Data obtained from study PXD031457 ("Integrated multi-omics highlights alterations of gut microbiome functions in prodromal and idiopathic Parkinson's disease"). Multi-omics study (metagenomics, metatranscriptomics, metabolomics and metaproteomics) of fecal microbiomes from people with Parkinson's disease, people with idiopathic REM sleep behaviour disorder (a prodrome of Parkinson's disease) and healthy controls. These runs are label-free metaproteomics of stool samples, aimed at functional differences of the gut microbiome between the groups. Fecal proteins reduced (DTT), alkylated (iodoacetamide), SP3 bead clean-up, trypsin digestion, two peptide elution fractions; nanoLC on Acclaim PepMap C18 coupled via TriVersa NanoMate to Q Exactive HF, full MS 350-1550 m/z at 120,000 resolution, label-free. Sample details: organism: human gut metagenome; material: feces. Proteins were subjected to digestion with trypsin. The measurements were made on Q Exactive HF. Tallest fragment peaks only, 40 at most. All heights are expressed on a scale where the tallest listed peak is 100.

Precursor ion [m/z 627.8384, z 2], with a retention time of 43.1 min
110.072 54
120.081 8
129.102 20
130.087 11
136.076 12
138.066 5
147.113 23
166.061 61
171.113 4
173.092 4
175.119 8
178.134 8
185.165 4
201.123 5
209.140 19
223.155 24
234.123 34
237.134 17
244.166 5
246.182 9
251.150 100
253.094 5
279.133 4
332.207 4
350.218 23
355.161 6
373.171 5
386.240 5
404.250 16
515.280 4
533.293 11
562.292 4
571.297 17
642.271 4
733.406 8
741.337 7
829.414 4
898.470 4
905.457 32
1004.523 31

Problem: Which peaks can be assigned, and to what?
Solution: 251.15 -> b2, 110.07 -> imm(H), 905.46 -> y9, 1004.52 -> y10, 223.16 -> a2, 147.11 -> y1, 350.22 -> b3, 129.10 -> y1-H2O, 209.14 -> int(HV-CO), 237.13 -> int(HV), 571.30 -> y11²⁺, 404.25 -> y4, 130.09 -> y1-NH3, 533.29 -> y5, 246.18 -> y2, 733.41 -> y7, 201.12 -> int(TV), 373.17 -> int(VGDT), 386.24 -> y4-H2O, 562.29 -> y11-H2O²⁺, 332.21 -> b3-H2O, 515.28 -> y5-H2O

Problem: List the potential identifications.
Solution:
  IHVGDTVEGTVK: near certain

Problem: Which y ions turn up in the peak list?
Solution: y1, y2, y4, y5, y7, y9, y10 and y11.

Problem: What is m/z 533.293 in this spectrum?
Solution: m/z 533.293, ion y5, the last 5 residues (EGTVK), charge 1+.

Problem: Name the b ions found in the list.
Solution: b2 and b3.

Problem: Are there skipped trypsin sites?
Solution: There are none.